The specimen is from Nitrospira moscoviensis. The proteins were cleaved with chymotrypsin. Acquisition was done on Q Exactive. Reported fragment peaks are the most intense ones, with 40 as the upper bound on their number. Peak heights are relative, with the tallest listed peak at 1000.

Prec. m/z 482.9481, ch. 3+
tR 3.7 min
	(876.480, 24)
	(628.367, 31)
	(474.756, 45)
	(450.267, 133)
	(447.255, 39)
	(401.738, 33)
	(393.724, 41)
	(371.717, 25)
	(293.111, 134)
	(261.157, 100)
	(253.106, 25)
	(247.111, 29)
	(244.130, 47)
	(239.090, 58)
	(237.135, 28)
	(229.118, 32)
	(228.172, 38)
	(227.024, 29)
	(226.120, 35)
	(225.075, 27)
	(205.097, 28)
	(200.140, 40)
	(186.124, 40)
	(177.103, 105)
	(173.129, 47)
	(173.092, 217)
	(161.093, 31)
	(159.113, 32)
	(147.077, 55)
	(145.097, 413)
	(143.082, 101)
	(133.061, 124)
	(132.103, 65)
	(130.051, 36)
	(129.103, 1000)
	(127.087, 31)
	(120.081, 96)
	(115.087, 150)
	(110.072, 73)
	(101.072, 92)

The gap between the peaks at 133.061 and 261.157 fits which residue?
The spacing comes out at 128.096. That corresponds to lysine (K), residue mass 128.095.

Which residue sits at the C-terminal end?
N (asparagine).

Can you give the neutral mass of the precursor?
1445.822 Da = 3 × (m/z − 1.00728).

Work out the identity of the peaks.
y1 +N 133.061, y2 +K 261.157, y4 +SV 447.255, y9 876.480, b2 +TA 173.092, b3 +A 244.130, b3-H2O 226.120, a2 145.097

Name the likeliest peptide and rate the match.
1. TAAAKKGATSISVKN	high

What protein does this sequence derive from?
Plastocyanin-like domain-containing protein (NITMOv2_3660, A0A0K2GHG0), residues 863 to 877.

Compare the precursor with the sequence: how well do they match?
The theoretical value, m/z 482.9473, yields a relative error of +1.6 ppm.